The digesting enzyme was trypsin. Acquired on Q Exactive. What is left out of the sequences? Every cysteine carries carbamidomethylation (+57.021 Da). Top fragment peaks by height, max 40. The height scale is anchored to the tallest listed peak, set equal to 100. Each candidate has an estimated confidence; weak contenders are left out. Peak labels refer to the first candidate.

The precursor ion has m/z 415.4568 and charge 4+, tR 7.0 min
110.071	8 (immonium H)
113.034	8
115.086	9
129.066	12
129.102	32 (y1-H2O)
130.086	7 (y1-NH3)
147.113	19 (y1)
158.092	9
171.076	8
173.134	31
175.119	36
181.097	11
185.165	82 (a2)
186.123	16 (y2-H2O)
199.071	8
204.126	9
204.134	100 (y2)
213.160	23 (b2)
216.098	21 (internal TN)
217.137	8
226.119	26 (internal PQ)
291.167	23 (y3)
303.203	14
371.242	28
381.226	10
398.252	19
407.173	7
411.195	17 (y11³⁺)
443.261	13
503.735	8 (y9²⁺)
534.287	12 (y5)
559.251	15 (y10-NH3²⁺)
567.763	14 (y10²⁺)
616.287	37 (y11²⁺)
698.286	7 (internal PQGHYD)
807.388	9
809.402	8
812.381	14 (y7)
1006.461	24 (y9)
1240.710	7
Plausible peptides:
  VITNPQGHYDKDSGK | 0.99
Modifications: none
Elemental formula: C71H111N21O25
Precursor error: -4.8 ppm
Bonds covered: 9 of 14
Order taken from the database: V1-I2, T3-N4, G7-H8, Y9-D10, K11-D12